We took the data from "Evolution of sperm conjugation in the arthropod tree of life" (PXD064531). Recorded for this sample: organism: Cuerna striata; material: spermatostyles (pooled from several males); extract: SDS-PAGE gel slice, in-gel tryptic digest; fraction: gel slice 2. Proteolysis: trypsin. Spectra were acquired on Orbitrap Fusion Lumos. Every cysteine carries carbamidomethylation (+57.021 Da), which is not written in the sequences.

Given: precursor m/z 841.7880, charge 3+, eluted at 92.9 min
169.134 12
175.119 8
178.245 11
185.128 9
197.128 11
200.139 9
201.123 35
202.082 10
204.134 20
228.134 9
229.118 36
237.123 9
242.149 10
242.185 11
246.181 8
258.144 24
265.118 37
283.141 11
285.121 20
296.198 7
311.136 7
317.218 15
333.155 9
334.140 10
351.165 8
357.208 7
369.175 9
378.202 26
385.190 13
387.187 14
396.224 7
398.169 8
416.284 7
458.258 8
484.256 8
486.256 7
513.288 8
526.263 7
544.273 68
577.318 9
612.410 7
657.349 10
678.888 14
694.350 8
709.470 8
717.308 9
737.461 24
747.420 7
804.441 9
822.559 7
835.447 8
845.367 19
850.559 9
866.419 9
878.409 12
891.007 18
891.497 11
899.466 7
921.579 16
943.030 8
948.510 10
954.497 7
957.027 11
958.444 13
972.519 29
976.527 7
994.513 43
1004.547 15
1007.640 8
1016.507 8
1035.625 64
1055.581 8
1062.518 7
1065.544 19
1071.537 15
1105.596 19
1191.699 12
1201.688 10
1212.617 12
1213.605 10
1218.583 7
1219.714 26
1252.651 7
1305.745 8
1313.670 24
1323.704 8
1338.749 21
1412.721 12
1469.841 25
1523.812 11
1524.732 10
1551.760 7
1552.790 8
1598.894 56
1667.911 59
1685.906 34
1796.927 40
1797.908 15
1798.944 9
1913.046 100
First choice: unknown